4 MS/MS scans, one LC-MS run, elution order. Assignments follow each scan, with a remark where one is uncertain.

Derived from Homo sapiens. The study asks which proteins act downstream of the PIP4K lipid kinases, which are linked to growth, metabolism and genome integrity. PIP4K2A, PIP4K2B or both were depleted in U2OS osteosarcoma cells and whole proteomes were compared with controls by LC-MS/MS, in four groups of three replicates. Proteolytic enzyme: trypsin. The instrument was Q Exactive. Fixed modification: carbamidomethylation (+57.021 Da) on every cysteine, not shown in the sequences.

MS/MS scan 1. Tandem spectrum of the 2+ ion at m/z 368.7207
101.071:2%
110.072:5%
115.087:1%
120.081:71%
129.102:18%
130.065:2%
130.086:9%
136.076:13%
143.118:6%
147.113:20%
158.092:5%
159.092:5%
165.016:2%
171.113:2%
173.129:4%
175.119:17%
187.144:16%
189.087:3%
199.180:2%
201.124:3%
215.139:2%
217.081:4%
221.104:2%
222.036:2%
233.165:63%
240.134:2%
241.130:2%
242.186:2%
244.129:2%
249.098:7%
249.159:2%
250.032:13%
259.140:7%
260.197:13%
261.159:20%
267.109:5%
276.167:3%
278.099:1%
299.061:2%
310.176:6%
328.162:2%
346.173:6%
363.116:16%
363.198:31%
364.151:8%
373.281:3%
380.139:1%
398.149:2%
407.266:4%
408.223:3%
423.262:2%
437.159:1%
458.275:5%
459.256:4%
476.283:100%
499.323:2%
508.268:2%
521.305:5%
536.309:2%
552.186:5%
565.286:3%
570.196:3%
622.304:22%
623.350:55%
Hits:
#1 LSKFGGK: probable, 95%
Modifications: none; Bonds covered: 5 of 6
Interpreted peaks: 120.081 is F immonium, 129.102 is y1-H2O, 130.086 is y1-NH3, 147.113 is y1, 173.129 is a2, 201.124 is b2, 244.129 is y3-NH3, 261.159 is y3, 408.223 is y4, 458.275 is b4-H2O, 459.256 is b4-NH3, 476.283 is b4, 623.350 is y6

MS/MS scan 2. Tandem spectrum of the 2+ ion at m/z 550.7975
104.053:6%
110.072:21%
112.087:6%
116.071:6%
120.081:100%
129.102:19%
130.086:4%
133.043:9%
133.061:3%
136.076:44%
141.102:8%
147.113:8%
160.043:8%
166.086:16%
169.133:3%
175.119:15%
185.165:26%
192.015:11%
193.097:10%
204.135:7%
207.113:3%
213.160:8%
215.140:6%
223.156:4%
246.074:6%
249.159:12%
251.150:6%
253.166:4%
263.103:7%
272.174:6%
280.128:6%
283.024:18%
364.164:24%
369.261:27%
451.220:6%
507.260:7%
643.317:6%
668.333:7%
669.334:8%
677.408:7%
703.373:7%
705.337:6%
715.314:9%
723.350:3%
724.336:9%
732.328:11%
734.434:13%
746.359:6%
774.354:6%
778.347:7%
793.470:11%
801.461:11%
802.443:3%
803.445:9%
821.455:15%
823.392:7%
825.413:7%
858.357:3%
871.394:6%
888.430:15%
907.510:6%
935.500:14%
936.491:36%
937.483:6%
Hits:
#1 VLRPPGGGSNF: confident, 99%
Modifications: none; Bonds covered: 6 of 10
Interpreted peaks: 112.087 is R-NH3 immonium, 120.081 is F immonium, 166.086 is y1, 185.165 is a2, 213.160 is b2, 263.103 is y2-NH3, 280.128 is y2, 369.261 is b3, 677.408 is b7, 715.314 is y8-NH3, 732.328 is y8, 734.434 is b8, 793.470 is a9, 803.445 is b9-H2O, 821.455 is b9, 871.394 is y9-NH3, 888.430 is y9, 907.510 is a10, 935.500 is b10

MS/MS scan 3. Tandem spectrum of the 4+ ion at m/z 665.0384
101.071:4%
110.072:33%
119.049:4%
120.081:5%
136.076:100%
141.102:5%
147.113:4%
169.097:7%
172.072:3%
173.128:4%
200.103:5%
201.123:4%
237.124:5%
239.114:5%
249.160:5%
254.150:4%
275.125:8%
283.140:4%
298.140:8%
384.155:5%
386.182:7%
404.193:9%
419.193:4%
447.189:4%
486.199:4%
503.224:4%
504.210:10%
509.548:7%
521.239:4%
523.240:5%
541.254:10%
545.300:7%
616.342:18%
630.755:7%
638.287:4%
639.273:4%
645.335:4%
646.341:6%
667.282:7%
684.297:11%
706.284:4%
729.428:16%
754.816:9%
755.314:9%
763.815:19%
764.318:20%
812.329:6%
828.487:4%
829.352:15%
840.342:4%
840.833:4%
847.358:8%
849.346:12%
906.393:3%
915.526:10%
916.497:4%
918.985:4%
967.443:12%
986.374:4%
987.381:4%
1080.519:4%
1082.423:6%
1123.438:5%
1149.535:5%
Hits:
#1 QATYGYYLGNPAEFHDSSDHHTF: probable, 90%
Modifications: none; Bonds covered: 9 of 22
Interpreted peaks: 101.071 is a1, 110.072 is H immonium, 120.081 is F immonium, 136.076 is Y immonium, 141.102 is int(PA-CO), 169.097 is int(PA), 172.072 is int(GN), 200.103 is b2, 239.114 is int(HT), 275.125 is int(HH), 283.140 is b3-H2O, 298.140 is int(PAE), 384.155 is int(YGY), 386.182 is y3-H2O, 404.193 is y3, 447.189 is b4-NH3, 503.224 is b5-H2O, 504.210 is b5-NH3, 509.548 is y13+++, 521.239 is b5, 523.240 is y4-H2O, 541.254 is y4, 667.282 is b6-NH3, 684.297 is b6, 706.284 is y12-H2O++, 754.816 is y13-H2O++, 755.314 is y13-H2O++ iso1, 763.815 is y13++, 764.318 is y13++ iso1, 812.329 is y7-H2O, 829.352 is b7-H2O, 840.342 is y15-H2O++, 840.833 is y15-NH3++, 847.358 is b7, 849.346 is y15++, 1082.423 is y9

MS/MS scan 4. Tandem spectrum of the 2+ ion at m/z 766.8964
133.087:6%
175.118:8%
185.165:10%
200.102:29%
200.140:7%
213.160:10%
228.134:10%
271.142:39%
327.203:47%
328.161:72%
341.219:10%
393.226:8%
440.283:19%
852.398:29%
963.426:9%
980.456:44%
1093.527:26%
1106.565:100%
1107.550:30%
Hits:
#1 (+43.01)-GVAGVPAEFSIWTR: possible, 40%
#2 another sequence or form: possible, 60%
Interpreted peaks: 175.118 is y1, 200.102 is b2, 228.134 is int(VAG), 271.142 is b3, 327.203 is int(VAGV), 328.161 is b4, 1106.565 is y9